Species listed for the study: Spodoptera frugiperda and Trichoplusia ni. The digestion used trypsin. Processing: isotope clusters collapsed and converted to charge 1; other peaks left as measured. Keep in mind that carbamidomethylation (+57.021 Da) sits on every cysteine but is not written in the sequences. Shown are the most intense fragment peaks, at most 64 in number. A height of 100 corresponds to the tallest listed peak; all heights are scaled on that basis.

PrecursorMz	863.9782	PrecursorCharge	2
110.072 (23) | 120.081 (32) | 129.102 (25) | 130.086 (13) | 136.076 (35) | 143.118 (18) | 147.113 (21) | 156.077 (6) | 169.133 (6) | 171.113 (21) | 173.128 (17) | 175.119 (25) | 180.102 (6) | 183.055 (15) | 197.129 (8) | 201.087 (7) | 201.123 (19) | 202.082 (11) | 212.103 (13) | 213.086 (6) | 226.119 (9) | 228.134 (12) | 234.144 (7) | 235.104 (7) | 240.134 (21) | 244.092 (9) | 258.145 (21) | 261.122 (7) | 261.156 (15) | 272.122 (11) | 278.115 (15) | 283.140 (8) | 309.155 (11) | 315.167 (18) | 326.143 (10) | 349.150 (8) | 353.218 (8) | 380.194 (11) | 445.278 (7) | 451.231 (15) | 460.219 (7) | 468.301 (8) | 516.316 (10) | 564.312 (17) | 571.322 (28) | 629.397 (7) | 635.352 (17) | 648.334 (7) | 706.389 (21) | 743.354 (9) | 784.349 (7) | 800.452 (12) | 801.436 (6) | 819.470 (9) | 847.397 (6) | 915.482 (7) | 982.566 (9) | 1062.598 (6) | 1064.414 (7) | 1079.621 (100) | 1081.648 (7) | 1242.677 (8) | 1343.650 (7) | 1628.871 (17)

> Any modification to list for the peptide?
No, nothing to report.

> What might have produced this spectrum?
AVSLNYPPNAALAALNK
Confidence: 0.99

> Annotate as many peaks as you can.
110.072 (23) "?" | 120.081 (32) "?" | 129.102 (25) "y1-H2O" | 130.086 (13) "y1-NH3" | 136.076 (35) "imm(Y)" | 143.118 (18) "a2" | 147.113 (21) "y1" | 156.077 (6) "?" | 169.133 (6) "?" | 171.113 (21) "b2" | 173.128 (17) "?" | 175.119 (25) "?" | 180.102 (6) "?" | 183.055 (15) "?" | 197.129 (8) "?" | 201.087 (7) "?" | 201.123 (19) "?" | 202.082 (11) "?" | 212.103 (13) "?" | 213.086 (6) "?" | 226.119 (9) "?" | 228.134 (12) "?" | 234.144 (7) "?" | 235.104 (7) "?" | 240.134 (21) "b3-H2O" | 244.092 (9) "?" | 258.145 (21) "b3" | 261.122 (7) "?" | 261.156 (15) "y2" | 272.122 (11) "?" | 278.115 (15) "?" | 283.140 (8) "internal-PNA" | 309.155 (11) "internal-PPN" | 315.167 (18) "internal-SLN" | 326.143 (10) "?" | 349.150 (8) "?" | 353.218 (8) "b4-H2O" | 380.194 (11) "internal-PPNA" | 445.278 (7) "y4" | 451.231 (15) "internal-PPNAA" | 460.219 (7) "?" | 468.301 (8) "?" | 516.316 (10) "y5" | 564.312 (17) "internal-PPNAAL" | 571.322 (28) "?" | 629.397 (7) "y6" | 635.352 (17) "?" | 648.334 (7) "b6" | 706.389 (21) "?" | 743.354 (9) "?" | 784.349 (7) "?" | 800.452 (12) "?" | 801.436 (6) "?" | 819.470 (9) "?" | 847.397 (6) "?" | 915.482 (7) "?" | 982.566 (9) "y10" | 1062.598 (6) "y11-NH3" | 1064.414 (7) "?" | 1079.621 (100) "y11" | 1081.648 (7) "?" | 1242.677 (8) "y12" | 1343.650 (7) "?" | 1628.871 (17) "?"

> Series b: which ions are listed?
b2, b3 and b6.

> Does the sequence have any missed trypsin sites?
Count: 0.